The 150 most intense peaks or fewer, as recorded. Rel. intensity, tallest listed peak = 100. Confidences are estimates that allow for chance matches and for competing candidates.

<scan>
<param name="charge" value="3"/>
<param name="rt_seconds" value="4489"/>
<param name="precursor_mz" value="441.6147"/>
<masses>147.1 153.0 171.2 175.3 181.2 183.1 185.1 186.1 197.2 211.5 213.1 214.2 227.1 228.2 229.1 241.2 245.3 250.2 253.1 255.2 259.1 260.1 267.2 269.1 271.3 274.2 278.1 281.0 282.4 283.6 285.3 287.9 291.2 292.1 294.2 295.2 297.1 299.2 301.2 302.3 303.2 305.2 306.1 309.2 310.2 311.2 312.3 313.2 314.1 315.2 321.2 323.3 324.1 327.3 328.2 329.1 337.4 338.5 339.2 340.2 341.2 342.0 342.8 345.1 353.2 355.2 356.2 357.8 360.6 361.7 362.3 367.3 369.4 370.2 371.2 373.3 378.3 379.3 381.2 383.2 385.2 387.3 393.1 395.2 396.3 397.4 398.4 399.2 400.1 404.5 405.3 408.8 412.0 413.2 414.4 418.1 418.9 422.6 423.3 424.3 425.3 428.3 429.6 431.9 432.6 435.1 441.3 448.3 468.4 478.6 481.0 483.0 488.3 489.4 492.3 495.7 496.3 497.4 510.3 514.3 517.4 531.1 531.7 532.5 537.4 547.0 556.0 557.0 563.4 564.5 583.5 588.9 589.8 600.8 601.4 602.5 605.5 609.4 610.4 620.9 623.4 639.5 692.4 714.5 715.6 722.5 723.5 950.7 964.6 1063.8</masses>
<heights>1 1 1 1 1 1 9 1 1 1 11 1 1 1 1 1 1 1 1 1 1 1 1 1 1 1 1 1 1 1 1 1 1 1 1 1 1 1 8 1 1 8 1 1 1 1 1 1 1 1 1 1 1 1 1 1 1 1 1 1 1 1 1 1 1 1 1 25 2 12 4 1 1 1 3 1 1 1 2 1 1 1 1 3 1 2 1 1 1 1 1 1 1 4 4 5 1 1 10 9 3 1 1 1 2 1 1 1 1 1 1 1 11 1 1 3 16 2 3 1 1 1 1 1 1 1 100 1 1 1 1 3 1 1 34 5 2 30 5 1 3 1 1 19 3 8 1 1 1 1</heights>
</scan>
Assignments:
y4	488.3
y5 +I	601.4
y5^2	301.2
y6 +L	714.5
y6^2	357.8
y7^2 +L	414.4
y10^2 +PDA	556.0
b5	496.3
b6 +L	609.4
b6^2	305.2
b7 +L	722.5
b7^2	361.7
b11^2	588.9
a2	185.1
a4	397.4
b2 or b4^2	213.1
y4 13C	489.4
b5 13C	497.4
y5 13C	602.5
b6 13C	610.4
y6 13C	715.6
b7 13C	723.5
Putative peptide: LVPDALLIDIIK
Certainty: near certain
Other contenders: nothing close
Theoretical neutral mass: 1321.8221 Da; Share of listed intensity explained: 71%; Cleavages seen: 6 of 11; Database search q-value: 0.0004; Observed mass: 1321.822 Da; Residues whose order the peaks leave open: L1-V2, P3-A5, D9-I11

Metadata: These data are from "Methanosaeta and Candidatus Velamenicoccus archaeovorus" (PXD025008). Conditions of this sample: run type: fraction series; organism: Methanosaeta and Candidatus Velamenicoccus archaeovorus (enrichment culture); material: cells; medium: methanogenic medium with limonene as carbon source; fraction: gel slice 10. The sample was digested using trypsin. The measurements used LTQ Orbitrap Velos as the mass spectrometer and CID for fragmentation. The fragment scans are low resolution (about ±0.5 m/z).